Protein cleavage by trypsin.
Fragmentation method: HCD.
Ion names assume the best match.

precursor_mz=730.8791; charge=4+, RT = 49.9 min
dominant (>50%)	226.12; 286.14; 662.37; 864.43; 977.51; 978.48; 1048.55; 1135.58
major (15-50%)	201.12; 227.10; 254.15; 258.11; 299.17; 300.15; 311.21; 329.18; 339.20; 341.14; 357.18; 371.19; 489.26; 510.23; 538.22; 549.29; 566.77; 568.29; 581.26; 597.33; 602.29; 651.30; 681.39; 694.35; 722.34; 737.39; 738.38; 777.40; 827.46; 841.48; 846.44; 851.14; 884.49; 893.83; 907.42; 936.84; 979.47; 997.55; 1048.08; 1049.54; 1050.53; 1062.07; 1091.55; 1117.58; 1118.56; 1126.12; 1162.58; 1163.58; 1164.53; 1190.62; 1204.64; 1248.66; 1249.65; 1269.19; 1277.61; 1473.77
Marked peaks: y(4) (549.29) | y(5) (662.37) | y(6) (777.40) | y(7) (864.43) | y(8) (977.51) | y(8) 2+ (489.26) | y(9) (1048.55) | y(10) (1135.58) | y(10) 2+ (568.29) | y(11) (1248.66) | y(14) (1473.77) | y(14) 2+ (737.39) | b(3) (286.14) | b(4) (357.18) | y(10)-H2O (1117.58) | y(10)-NH3 (1118.56) | a(4) (329.18) | int. PGA (226.12) | int. ADA (258.11) | int. LAN (299.17) | int. DAL (300.15) | int. LPGA (339.20) | int. ADAL (371.19) | int. SDLH[Carbamidomethyl] (510.23)
Peptide: VADALANAAGHLDDLPGALSALSDLH[Carbamidomethyl]AHK [long shot] or VADALANAAGHLDDLPGALSALSDLHAH[Carbamidomethyl]K [long shot]